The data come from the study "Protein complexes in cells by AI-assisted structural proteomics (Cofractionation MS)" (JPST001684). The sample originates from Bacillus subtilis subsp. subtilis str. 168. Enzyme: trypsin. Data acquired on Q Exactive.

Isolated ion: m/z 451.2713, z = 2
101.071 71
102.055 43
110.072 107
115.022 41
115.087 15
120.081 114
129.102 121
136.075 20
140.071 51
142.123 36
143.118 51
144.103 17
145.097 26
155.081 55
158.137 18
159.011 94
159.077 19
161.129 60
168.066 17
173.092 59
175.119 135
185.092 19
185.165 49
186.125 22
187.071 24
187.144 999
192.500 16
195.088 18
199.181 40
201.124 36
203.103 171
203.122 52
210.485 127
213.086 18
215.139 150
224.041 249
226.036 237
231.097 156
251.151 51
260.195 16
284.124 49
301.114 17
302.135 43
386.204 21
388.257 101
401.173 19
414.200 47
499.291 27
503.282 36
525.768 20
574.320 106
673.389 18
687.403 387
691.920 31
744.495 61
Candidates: unidentified
Precursor neutral mass: 900.528 Da